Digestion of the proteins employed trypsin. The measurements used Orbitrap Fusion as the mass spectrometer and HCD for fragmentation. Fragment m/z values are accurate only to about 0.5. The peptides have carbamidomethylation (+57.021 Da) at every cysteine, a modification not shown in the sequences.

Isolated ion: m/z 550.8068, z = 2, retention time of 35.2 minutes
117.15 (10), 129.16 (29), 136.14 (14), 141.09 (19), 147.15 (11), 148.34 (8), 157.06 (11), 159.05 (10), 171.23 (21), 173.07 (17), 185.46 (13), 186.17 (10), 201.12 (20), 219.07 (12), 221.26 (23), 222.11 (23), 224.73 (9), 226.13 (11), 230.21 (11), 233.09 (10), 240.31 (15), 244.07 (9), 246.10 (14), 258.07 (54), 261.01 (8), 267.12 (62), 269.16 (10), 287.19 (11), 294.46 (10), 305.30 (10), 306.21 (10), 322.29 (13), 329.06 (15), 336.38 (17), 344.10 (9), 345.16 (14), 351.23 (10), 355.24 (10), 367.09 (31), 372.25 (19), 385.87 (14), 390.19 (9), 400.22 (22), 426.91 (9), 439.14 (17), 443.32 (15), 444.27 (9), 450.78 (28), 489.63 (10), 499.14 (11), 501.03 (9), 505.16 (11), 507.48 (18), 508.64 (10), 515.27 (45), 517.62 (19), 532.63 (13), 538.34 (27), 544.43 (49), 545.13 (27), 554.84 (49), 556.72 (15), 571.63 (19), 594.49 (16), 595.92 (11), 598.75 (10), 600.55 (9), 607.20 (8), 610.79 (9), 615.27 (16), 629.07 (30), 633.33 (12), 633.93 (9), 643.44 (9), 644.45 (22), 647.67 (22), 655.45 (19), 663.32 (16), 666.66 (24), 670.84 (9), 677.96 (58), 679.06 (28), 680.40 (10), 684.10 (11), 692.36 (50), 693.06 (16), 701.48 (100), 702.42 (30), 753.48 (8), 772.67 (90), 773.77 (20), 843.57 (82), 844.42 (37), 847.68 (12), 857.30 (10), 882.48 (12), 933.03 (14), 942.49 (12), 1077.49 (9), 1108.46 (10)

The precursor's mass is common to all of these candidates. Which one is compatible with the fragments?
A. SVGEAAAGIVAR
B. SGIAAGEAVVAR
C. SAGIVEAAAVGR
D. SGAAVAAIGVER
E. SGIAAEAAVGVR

B - SGIAAGEAVVAR.

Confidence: 0.99
Marked peaks:
701.48,y7
772.67,y8
843.57,y9
258.07,b3
515.27,y5
844.42,y9 isotope
702.42,y7 isotope
400.22,b5
644.45,y6
773.77,y8 isotope
372.25,a5
240.31,b3-H2O
329.06,b4
246.10,y2
345.16,y3
230.21,a3
117.15,a2